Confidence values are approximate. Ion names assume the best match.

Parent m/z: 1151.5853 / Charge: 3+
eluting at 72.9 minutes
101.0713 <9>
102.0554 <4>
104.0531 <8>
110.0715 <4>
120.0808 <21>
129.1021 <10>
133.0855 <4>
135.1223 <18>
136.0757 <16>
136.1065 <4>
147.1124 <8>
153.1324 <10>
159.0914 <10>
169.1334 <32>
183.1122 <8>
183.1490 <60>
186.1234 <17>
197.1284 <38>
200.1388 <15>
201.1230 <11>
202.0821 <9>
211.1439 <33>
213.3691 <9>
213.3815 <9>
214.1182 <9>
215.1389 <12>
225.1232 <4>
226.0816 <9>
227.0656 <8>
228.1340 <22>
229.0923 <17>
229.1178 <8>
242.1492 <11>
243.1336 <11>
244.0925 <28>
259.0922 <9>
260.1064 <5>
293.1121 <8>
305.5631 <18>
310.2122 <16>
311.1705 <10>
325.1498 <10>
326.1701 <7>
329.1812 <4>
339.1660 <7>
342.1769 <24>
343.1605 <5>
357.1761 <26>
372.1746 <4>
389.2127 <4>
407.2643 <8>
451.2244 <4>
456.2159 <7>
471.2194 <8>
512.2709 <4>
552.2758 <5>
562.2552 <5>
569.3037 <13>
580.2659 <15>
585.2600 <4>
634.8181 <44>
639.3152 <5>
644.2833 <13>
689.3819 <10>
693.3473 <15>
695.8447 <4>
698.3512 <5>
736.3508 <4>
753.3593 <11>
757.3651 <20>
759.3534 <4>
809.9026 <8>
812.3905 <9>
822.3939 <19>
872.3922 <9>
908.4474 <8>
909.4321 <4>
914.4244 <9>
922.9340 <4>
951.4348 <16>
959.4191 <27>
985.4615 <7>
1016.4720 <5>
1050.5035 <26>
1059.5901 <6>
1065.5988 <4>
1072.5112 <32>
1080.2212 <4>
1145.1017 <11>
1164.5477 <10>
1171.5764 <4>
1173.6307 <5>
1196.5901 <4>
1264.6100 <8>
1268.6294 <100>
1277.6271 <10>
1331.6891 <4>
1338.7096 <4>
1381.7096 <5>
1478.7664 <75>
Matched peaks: immonium Q at 101.07, immonium E at 102.06, immonium M at 104.05, y1-H2O at 135.12, y1-NH3 at 136.11, y1 at 153.13, internal PV-CO at 169.13, internal LS-H2O at 183.11, internal IP-CO at 183.15, internal VN-CO at 186.12, internal PV at 197.13, internal NL-CO at 200.14, internal LS at 201.12, b2 at 202.08, internal IP at 211.14, internal VN at 214.12, internal EL-CO at 215.14, internal EL-H2O at 225.12, internal NL at 228.13, internal NN at 229.09, internal EV at 229.12, internal IQ at 242.15, internal EL at 243.13, internal QD at 244.09, internal EE at 259.09, internal IPV at 310.21, internal EVN-H2O at 325.15, internal DIP at 326.17, internal NLN at 342.18, internal EVN at 343.16, internal IQD at 357.18, internal ELE at 372.17, internal PIPV at 407.26, b4 at 451.22, internal NLNN at 456.22, internal NIQD at 471.22, internal PVLSD at 512.27, b5-H2O at 562.26, b5 at 580.27, y11²⁺ at 634.82, b11²⁺ at 639.32, y5 at 644.28, b6 at 693.35, b13²⁺ at 753.36, y6 at 757.37, b14²⁺ at 809.90, b7 at 822.39, y7 at 872.39, b16-NH3²⁺ at 922.93, b8 at 951.43, y8 at 959.42, b9 at 1050.50, y9 at 1072.51, y20²⁺ at 1145.10, b10 at 1164.55, y10 at 1171.58, y11 at 1268.63, b11 at 1277.63, y12 at 1381.71, y13 at 1478.77
Putative peptide: SNDK[Label:13C(6)]ELEEVNLNNIQDIPIPVLSDLC[Carbamidomethyl]EAMK[Label:13C(6)]
Match probability: 99%
Could also be: nothing close
Mods: a heavy SILAC label on K4, carbamidomethylation on C26 and a heavy SILAC label on K30
Formula: C134[13C]12H242N38O53S2
Theoretical neutral mass: 3451.7253 Da
Cleavages seen: 21 of 29
Source protein: Tropomodulin-4 (Tmod4, Q9JLH8)
Location: 192-221
Protein's organism: Mus musculus
Neutral mass: 3451.734 Da
Order not shown by the fragments: S1-N2, D3-K4, Q15-I17, C26-M29

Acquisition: The sample material stems from Mus musculus. Sample conditions: treatment: pulsed SILAC heavy lysine diet. Protein digestion was performed with trypsin. Fragmentation was carried out by HCD.